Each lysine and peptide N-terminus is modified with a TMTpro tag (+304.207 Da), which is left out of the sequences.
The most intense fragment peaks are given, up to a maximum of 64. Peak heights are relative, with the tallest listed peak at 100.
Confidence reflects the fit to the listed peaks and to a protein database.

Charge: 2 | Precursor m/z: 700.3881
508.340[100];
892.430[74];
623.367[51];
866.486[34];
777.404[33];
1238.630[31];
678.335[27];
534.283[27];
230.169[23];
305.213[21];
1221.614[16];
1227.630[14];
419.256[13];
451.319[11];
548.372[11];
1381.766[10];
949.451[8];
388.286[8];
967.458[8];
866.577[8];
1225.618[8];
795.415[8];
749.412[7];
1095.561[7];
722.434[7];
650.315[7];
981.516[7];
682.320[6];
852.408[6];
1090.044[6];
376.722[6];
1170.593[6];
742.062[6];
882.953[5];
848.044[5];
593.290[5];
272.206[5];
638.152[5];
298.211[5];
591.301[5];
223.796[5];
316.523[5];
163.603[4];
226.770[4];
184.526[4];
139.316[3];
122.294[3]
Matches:
1) NDGSVN[+0.9840]GK	near certain
Modifications: deamidation on N6; Calculated mass: 1398.7600 Da; Share of listed intensity explained: 62%; Cleavages seen: 7 of 7; Protein match: Tubulin-folding cofactor B (Tbcb, Q9D1E6); Protein positions: 204-211; Neutral mass: 1398.762 Da; Order not shown by the fragments: none
Annotation: tag ion 305.21, b1 419.26, y1 451.32, y2 508.34, b2 534.28, b3 591.30, y3 623.37, b4 678.34, y4 722.43, a5 749.41, b5 777.40, y6 866.49, b6 892.43, b7 949.45, y7 981.52

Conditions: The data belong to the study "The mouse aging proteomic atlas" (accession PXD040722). The sample was prepared from Mus musculus. Tissue pulverised in liquid nitrogen; whole-tissue lysate in Laemmli buffer or low-soluble fraction after SDS/water washes; S-Trap trypsin digestion, TMT16plex labelling, high-pH RP fractionation; nano-LC C18 on Orbitrap Fusion Lumos, positive DDA. Experimental condition: strain: C57BL/6J; genotype: wild type; mixed in run: ages 6, 15, 24 and 30 months. For digestion, trypsin was used. Run on Orbitrap Fusion Lumos.